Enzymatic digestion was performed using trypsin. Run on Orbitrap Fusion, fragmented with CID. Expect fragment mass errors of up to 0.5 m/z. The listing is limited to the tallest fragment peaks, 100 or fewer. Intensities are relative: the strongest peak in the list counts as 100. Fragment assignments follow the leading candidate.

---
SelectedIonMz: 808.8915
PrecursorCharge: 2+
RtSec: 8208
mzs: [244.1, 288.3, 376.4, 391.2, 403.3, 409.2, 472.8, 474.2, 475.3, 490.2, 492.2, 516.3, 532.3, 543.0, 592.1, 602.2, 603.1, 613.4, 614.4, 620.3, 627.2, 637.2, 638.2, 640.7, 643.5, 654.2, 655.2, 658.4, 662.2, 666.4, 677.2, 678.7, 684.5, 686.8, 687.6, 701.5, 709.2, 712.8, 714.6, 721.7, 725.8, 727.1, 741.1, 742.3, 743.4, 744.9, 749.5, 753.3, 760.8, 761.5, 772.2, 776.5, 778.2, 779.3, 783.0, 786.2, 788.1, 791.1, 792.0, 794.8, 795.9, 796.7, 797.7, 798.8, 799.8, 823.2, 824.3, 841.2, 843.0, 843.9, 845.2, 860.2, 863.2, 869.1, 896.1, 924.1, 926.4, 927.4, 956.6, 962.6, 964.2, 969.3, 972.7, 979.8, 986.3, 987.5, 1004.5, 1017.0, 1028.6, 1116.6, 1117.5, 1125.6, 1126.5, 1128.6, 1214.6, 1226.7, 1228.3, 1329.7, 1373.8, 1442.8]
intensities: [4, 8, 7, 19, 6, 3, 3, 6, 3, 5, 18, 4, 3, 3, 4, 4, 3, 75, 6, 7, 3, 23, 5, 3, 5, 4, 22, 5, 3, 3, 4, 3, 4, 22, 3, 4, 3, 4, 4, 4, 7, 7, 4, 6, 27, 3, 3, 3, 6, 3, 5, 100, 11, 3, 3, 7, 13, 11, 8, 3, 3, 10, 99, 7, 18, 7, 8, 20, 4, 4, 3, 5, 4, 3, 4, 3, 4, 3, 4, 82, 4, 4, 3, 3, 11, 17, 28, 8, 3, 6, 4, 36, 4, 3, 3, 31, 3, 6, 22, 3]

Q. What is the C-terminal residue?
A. The residue is arginine (R).

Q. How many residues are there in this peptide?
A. 12 residues in total.

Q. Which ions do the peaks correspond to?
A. 288.3 y(2), 403.3 y(3), 516.3 y(4), 613.4 y(5), 776.5 y(6), 962.6 y(7), 1125.6 y(8), 1226.7 y(9), 1373.8 y(10), 244.1 b(2), 391.2 b(3), 492.2 b(4), 655.2 b(5), 1004.5 b(7), 1214.6 b(9), 1329.7 b(10), 1442.8 b(11), 474.2 b(4)-H2O, 637.2 b(5)-H2O, 986.3 b(7)-H2O, 987.5 b(7)-NH3, 799.8 precursor-H2O 2+, 614.4 y(5) isotope, 1126.5 y(8) isotope

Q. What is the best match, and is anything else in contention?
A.
1. NEFTYWYPLDLR, 99%

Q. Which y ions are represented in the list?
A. y2, y3, y4, y5, y6, y7, y8, y9 and y10.

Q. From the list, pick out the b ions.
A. b2, b3, b4, b5, b7, b9, b10 and b11.

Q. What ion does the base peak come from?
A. It is y(6) at m/z 776.5: the last 6 residues (YPLDLR), charge 1+.

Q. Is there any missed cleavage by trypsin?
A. It has none.